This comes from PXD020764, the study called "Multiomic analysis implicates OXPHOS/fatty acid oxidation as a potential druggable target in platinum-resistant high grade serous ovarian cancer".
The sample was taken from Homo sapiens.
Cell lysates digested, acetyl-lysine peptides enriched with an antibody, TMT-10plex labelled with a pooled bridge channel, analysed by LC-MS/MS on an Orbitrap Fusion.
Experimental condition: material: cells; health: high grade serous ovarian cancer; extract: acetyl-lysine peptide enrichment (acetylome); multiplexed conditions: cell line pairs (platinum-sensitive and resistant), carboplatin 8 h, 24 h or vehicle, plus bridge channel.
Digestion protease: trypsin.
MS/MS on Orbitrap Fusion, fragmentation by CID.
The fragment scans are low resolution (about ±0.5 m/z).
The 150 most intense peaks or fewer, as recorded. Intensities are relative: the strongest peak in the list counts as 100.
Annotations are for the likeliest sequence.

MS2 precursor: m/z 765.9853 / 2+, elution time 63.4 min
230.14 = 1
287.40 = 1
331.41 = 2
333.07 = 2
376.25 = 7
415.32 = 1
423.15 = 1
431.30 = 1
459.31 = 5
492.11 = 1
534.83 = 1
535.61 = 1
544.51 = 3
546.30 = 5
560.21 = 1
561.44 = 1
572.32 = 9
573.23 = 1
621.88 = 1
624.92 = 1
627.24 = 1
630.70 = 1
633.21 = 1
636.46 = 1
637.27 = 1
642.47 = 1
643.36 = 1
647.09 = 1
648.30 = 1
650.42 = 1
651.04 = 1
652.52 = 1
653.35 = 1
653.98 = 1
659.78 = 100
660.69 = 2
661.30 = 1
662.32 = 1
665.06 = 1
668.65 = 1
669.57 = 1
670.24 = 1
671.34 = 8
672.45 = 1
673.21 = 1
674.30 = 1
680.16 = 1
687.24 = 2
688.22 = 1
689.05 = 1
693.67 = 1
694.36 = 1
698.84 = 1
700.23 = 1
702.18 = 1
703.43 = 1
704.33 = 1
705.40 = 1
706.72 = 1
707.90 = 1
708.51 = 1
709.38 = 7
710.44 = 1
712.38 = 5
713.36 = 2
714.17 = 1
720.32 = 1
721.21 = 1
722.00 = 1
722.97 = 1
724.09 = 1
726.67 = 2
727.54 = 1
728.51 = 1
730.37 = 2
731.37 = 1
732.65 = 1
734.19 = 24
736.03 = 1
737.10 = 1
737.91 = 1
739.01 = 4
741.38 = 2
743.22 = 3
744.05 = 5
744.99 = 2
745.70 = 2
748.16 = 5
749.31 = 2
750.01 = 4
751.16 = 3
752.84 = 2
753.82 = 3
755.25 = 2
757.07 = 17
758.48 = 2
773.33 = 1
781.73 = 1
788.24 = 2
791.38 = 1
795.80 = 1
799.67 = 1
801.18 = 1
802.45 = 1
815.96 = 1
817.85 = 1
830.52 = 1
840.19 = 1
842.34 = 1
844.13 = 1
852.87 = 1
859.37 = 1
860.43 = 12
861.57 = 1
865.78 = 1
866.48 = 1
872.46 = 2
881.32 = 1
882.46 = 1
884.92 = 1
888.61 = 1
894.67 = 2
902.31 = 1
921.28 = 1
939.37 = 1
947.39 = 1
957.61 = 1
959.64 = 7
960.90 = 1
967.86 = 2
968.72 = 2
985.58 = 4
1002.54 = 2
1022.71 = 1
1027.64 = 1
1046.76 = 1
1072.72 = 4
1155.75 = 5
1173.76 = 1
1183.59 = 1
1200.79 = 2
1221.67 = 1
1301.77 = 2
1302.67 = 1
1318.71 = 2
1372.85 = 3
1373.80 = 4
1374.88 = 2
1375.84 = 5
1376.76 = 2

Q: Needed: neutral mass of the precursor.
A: 1529.956 Da [(m/z − 1.00728) × 2].

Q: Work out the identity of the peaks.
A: y1 +K[TMT6plex] = 376.25; y2 +K[Acetyl] = 546.30; y5 +SNL = 860.43; y6 +V = 959.64; y7 +L = 1072.72; y8 +Q = 1200.79; b1 +[TMT6plex]-T = 331.41; b2 +Q = 459.31; b3 +L = 572.32; b4 +V = 671.34; b6 +SN = 872.46; b7 +L = 985.58; b8 +K[Acetyl] = 1155.75; p-H2O++ = 757.07; b3 13C = 573.23; b4 13C = 672.45; y5 13C = 861.57

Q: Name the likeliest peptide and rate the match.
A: [TMT6plex]-TQLVSNLK[Acetyl]K[TMT6plex]
Conf.: secure
Other possibilities: none in contention